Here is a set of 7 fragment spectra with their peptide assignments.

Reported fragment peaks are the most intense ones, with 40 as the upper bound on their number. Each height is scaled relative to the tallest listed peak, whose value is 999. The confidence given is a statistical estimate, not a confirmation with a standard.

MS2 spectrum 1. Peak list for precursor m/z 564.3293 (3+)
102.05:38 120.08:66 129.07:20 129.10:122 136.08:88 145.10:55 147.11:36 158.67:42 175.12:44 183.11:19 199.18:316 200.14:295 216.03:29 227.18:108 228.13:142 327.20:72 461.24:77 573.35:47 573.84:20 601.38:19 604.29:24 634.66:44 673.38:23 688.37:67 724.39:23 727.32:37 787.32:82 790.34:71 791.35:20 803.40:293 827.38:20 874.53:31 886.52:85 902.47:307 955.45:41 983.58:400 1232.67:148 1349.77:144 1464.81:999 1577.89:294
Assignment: ILDGFSLASKPLSSKK
Match probability: 0.90
Theoretical neutral mass: 1689.9665 Da | Mass error: -0.3 ppm | Taxon: Homo sapiens
Annotation: y_14 1464.81; a_2 199.18; y_15 1577.89; y_13 1349.77; y_1-H2O 129.10; b_2 227.18; imm(F) 120.08; y_11++ 573.35; y_1 147.11; y_8 874.53; y_14-NH3++ 724.39

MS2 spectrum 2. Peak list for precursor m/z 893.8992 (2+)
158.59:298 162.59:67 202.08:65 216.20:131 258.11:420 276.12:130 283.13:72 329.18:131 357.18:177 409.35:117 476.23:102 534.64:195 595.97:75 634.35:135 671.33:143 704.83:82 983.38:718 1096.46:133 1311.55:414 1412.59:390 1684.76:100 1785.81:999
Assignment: STSVTSQISNGSHMSYT
Match probability: 0.90
Theoretical neutral mass: 1785.7839 Da | Mass error: -0.1 ppm | Taxon: Homo sapiens
Annotation: y_9 983.38; b_3-H2O 258.11; y_12 1311.55; y_13 1412.59; b_4-H2O 357.18; y_10 1096.46; int SQI 329.18; b_3 276.12; b_5 476.23; y_2 283.13; int SN 202.08

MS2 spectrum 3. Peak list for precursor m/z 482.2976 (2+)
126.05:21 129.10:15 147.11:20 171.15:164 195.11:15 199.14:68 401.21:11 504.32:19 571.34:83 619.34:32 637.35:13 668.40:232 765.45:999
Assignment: VVPPPLVDK
Match probability: 0.99
Theoretical neutral mass: 962.5801 Da | Mass error: +0.6 ppm | Taxon: Homo sapiens
Annotation: y_7 765.45; y_6 668.40; a_2 171.15; y_5 571.34; b_2 199.14; int PPPLVD 619.34; y_1 147.11; int PPPLV 504.32; int PP 195.11; y_1-H2O 129.10

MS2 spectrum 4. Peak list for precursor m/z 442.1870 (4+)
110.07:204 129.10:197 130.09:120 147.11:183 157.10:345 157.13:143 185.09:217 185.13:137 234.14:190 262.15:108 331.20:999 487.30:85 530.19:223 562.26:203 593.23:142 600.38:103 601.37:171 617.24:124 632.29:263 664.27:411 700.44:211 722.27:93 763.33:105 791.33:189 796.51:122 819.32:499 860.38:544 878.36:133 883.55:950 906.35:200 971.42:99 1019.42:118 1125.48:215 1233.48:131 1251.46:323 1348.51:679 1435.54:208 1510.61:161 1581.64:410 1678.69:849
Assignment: SPASC(cam)HEHPMADDPSK
Match probability: 0.99
Theoretical neutral mass: 1764.7196 Da | Mass error: -0.4 ppm | Taxon: Homo sapiens
Annotation: y_3 331.20; y_15 1678.69; y_8 860.38; y_14 1581.64; a_2 157.10; y_6 632.29; int PMADD 530.19; b_2 185.09; b_13 1435.54; imm(H) 110.07; b_8 906.35; y_1-H2O 129.10; y_2 234.14; y_14++ 791.33; y_1 147.11; y_13 1510.61; a_8 878.36; y_1-NH3 130.09; y_7 763.33

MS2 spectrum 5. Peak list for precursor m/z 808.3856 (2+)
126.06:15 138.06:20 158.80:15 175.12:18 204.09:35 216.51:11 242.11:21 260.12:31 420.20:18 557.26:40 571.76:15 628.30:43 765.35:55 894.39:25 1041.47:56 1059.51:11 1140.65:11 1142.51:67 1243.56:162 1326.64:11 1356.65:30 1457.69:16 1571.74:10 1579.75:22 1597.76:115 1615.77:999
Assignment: TGTITTFEHAHNMR
Match probability: 0.99
Theoretical neutral mass: 1614.7573 Da | Mass error: -0.4 ppm | Taxon: Homo sapiens
Annotation: precursor 1615.77; y_10 1243.56; y_9 1142.51; y_8 1041.47; y_6 765.35; y_5 628.30; y_4 557.26; b_3 260.12; y_11 1356.65; y_7 894.39; b_3-H2O 242.11; y_3 420.20; y_1 175.12; y_12 1457.69; y_9++ 571.76; b_10 1059.51

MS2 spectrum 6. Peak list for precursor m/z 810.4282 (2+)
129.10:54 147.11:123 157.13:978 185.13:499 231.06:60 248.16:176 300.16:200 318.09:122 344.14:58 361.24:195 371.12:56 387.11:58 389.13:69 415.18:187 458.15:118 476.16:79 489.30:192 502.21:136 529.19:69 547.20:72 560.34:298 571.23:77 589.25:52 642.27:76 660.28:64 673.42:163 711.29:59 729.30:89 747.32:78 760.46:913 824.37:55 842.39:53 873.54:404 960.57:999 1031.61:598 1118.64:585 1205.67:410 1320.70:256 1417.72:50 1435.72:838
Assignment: AIDDSSASISLAQLTK
Match probability: 0.99
Theoretical neutral mass: 1618.8414 Da | Mass error: +0.3 ppm | Taxon: Homo sapiens
Annotation: y_9 960.57; a_2 157.13; y_7 760.46; y_14 1435.72; y_10 1031.61; y_11 1118.64; b_2 185.13; y_12 1205.67; y_8 873.54; y_5 560.34; y_13 1320.70; b_3 300.16; y_3 361.24; y_4 489.30; b_4 415.18; y_2 248.16; y_6 673.42; b_5 502.21; y_1 147.11; int DDS 318.09; b_8-H2O 729.30; b_8 747.32; b_6-H2O 571.23; b_7-H2O 642.27; b_7 660.28; int DD 231.06; int IDD 344.14; y_1-H2O 129.10; b_9-H2O 842.39; b_6 589.25; y_14-H2O 1417.72

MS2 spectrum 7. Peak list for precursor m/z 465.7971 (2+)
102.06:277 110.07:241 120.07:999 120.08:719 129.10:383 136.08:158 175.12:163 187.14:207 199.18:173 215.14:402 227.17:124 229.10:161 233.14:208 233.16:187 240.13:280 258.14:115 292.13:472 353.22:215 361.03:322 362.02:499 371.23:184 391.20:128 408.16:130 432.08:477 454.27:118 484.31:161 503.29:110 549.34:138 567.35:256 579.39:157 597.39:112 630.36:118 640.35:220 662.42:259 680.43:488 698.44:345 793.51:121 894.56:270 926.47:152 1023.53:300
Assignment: EKLILTLT
Match probability: 0.99
Theoretical neutral mass: 929.5797 Da | Mass error: -0.1 ppm | Taxon: Homo sapiens
Annotation: y_1 120.07; b_6-H2O 680.43; y_2-H2O 215.14; b_6 698.44; b_2-H2O 240.13; a_1 102.06; b_3-H2O 353.22; b_3 371.23; b_4 484.31; b_7-H2O 793.51; b_2 258.14; b_5 597.39

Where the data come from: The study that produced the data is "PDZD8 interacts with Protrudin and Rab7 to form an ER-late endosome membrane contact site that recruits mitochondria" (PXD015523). This one is from Homo sapiens. Digestion protease: trypsin. Measured on Q Exactive Plus. The software merged each recognised isotope cluster into one peak at charge 1.